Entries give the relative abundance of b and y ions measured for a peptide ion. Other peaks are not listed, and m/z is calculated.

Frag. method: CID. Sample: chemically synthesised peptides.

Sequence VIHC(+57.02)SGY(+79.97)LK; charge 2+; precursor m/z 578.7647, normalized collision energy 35
(260.197,1) (y2);
(350.219,9) (b3);
(472.688,100) (y7(2+));
(505.712,1) (b8(2+));
(510.249,3) (b4);
(529.230,9) (y8(2+));
(560.248,5) (y4);
(647.280,10) (y5);
(807.311,10) (y6);
(897.332,3) (b7);
(944.370,13) (y7);
(1010.417,5) (b8)

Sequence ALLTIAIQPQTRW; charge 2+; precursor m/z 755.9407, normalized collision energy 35
(298.213,1) (b3);
(361.198,4) (y2);
(399.260,4) (b4);
(462.246,5) (y3);
(464.754,1) (y7(2+));
(512.344,10) (b5);
(556.814,2) (y9(2+));
(583.381,16) (b6);
(590.305,5) (y4);
(607.338,4) (y10(2+));
(653.896,9) (b12(2+));
(663.880,4) (y11(2+));
(687.357,100) (y5);
(696.465,28) (b7);
(720.422,6) (y12(2+));
(815.416,49) (y6);
(824.524,28) (b8);
(921.577,2) (b9);
(928.500,26) (y7);
(999.537,37) (y8);
(1049.635,2) (b10);
(1112.621,6) (y9);
(1150.683,5) (b11);
(1213.669,3) (y10);
(1306.784,2) (b12)

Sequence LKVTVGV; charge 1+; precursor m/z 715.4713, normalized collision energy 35
(242.186,6) (b2);
(274.176,3) (y3);
(341.255,11) (b3);
(375.224,6) (y4);
(442.302,23) (b4);
(474.292,8) (y5);
(541.371,100) (b5);
(598.392,53) (b6);
(602.387,5) (y6)

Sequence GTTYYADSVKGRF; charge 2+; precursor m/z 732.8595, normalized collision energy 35
(322.187,4) (y2);
(347.206,1) (y6(2+));
(379.209,33) (y3);
(423.187,3) (b4);
(440.238,6) (y8(2+));
(507.304,33) (y4);
(521.769,26) (y9(2+));
(586.251,5) (b5);
(603.301,31) (y10(2+));
(606.372,15) (y5);
(650.320,52) (b12(2+));
(653.825,50) (y11(2+));
(657.288,3) (b6);
(693.404,84) (y6);
(704.349,6) (y12(2+));
(772.315,7) (b7);
(808.431,61) (y7);
(859.347,3) (b8);
(879.468,100) (y8);
(958.415,6) (b9);
(1042.532,73) (y9);
(1086.510,1) (b10);
(1143.532,3) (b11);
(1205.595,16) (y10);
(1306.643,5) (y11)

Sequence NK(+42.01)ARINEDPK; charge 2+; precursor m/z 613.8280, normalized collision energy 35
(244.166,33) (y2);
(868.464,4) (b7);
(983.490,100) (b8)

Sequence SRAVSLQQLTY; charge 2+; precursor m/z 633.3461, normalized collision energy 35
(182.081,2) (y1);
(244.140,1) (b2);
(283.129,31) (y2);
(315.178,2) (b3);
(396.213,5) (y3);
(414.246,24) (b4);
(435.743,5) (b8(2+));
(492.285,16) (b9(2+));
(501.278,4) (b5);
(524.271,18) (y4);
(542.809,100) (b10(2+));
(614.362,17) (b6);
(652.330,8) (y5);
(742.421,21) (b7);
(765.414,3) (y6);
(852.446,13) (y7);
(870.479,16) (b8);
(951.515,1) (y8);
(983.563,57) (b9);
(1022.552,2) (y9);
(1084.611,7) (b10)

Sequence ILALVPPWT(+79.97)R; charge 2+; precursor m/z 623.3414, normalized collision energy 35
(227.175,4) (b2);
(298.213,6) (b3);
(356.133,2) (y2);
(411.297,12) (b4);
(510.365,72) (b5);
(542.212,1) (y3);
(566.799,75) (y9(2+));
(607.418,1) (b6);
(639.265,4) (y4);
(704.471,2) (b7);
(736.318,100) (y5);
(835.386,8) (y6);
(948.470,4) (y7);
(1019.507,3) (y8);
(1071.564,2) (b9);
(1132.591,2) (y9)

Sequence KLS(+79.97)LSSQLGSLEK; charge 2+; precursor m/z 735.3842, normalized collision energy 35
(242.186,34) (b2);
(276.155,24) (y2);
(323.692,1) (y6(2+));
(389.239,13) (y3);
(409.185,9) (b3);
(431.237,4) (y8(2+));
(469.241,3) (b8(2+));
(474.753,4) (y9(2+));
(476.271,19) (y4);
(497.752,76) (b9(2+));
(522.269,4) (b4);
(531.295,8) (y10(2+));
(533.293,70) (y5);
(541.268,3) (b10(2+));
(609.301,14) (b5);
(614.795,9) (y11(2+));
(646.377,36) (y6);
(662.331,11) (b12(2+));
(671.337,26) (y12(2+));
(696.333,7) (b6);
(774.436,14) (y7);
(824.391,10) (b7);
(861.468,36) (y8);
(937.475,29) (b8);
(948.500,100) (y9);
(994.497,5) (b9);
(1061.584,80) (y10);
(1081.529,5) (b10);
(1194.613,6) (b11);
(1228.582,32) (y11);
(1323.656,22) (b12);
(1341.666,15) (y12)

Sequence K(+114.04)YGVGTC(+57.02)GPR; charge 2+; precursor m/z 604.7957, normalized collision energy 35
(272.172,2) (y2);
(329.193,4) (y3);
(360.687,3) (b6(2+));
(406.208,31) (b2);
(463.230,10) (b3);
(489.224,8) (y4);
(517.740,1) (b9(2+));
(562.298,32) (b4);
(590.271,7) (y5);
(619.320,3) (b5);
(647.293,56) (y6);
(720.367,3) (b6);
(746.361,13) (y7);
(803.383,100) (y8);
(880.398,3) (b7);
(937.420,1) (b8);
(966.446,9) (y9)